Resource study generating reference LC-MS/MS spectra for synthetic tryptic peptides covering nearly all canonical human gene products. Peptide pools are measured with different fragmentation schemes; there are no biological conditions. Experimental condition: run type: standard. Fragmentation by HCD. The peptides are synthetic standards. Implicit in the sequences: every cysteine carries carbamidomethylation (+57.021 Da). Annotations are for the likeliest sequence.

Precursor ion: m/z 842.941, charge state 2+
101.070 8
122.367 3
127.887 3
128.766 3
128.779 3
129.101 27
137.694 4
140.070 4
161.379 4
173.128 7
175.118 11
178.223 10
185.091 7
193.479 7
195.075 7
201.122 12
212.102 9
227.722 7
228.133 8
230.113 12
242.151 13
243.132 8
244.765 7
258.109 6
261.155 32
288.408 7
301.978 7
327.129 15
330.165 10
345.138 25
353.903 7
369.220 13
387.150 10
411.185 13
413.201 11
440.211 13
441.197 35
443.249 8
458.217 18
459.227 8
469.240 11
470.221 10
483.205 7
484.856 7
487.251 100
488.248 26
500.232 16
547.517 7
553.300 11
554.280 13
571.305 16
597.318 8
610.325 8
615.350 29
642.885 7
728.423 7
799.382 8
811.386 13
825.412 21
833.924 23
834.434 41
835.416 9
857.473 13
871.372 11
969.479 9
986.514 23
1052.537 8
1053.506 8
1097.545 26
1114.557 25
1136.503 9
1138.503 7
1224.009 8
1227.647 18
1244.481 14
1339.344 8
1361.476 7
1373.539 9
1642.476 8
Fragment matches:
- 261.155: y2
- 487.251: y4
- 615.350: y5
- 728.423: y6
- 857.473: y7
- 986.514: y8
- 1114.557: y9
- 1227.647: y10
- 230.113: b2
- 345.138: b3
- 458.217: b4
- 571.305: b5
- 129.101: y1-H2O
- 469.240: y4-H2O
- 470.221: y4-NH3
- 969.479: y8-NH3
- 1097.545: y9-NH3
- 212.102: b2-H2O
- 327.129: b3-H2O
- 440.211: b4-H2O
- 441.197: b4-NH3
- 553.300: b5-H2O
- 554.280: b5-NH3
- 811.386: b7-NH3
- 1052.537: b9-H2O
- 1053.506: b9-NH3
- 101.070: a1
- 833.924: p-H2O^2
- 834.434: p-NH3^2
- 243.132: int(EL)
- 258.109: int(QE)
- 330.165: int(TDL)
- 387.150: int(QEE)
- 443.249: int(TDLL)
- 500.232: int(LQEE)
Candidate peptides: {"QTDLLQEELKPENK": 0.99}
Mods: none
Chemical formula: C72H121N19O27
Monoisotopic mass: 1683.8679 Da
Explained intensity: 64%
Cleavages seen: 10 of 13
Measured neutral mass: 1683.867 Da
Order not fixed by the main ion series: Q1-T2, P11-E12, N13-K14